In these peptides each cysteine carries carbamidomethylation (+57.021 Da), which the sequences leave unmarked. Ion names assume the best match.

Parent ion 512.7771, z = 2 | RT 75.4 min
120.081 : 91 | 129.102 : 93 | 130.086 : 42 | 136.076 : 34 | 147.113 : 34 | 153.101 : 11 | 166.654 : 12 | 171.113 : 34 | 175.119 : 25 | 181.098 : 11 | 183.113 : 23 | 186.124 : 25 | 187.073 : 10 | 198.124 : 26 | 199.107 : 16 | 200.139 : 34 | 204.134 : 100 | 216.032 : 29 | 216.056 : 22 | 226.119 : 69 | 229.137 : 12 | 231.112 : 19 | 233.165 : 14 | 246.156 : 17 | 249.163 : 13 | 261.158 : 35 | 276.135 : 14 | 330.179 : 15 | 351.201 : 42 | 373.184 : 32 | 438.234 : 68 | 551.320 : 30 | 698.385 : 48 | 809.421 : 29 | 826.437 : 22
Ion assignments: 147.113 = y1, 204.134 = y2, 351.201 = y3, 438.234 = y4, 551.320 = y5, 698.385 = y6, 826.437 = y7, 199.107 = b2, 129.102 = y1-H2O, 130.086 = y1-NH3, 186.124 = y2-H2O, 809.421 = y7-NH3, 181.098 = b2-H2O, 171.113 = a2, 198.124 = int(PQ-CO), 226.119 = int(PQ), 233.165 = int(FL-CO), 261.158 = int(FL), 276.135 = int(QF), 373.184 = int(PQF), 120.081 = F immonium
Best candidate: TPQFLSFGK - 99%
Modifications: none | Elemental formula: C49H73N11O13 | Mass error: +0.7 ppm | Matched intensity: 76% | Protein match: DNA helicase (PMI2478, B4EWU5) | Protein positions: 857-865 | Precursor neutral mass: 1023.540 Da | Residues whose order the peaks leave open: T1-P2

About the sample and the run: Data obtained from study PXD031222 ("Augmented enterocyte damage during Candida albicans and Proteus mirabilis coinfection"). The study's record names Candida albicans and Proteus mirabilis HI4320. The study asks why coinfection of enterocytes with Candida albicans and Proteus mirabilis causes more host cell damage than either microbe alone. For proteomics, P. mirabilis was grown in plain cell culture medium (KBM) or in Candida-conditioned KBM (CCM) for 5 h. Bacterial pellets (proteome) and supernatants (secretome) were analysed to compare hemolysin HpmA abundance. Sample conditions: strain: HI4320; medium: KBM cell culture medium; treatment: none (unconditioned medium); time: 5 h. The proteins underwent trypsin digestion. Spectrometer: Q Exactive HF.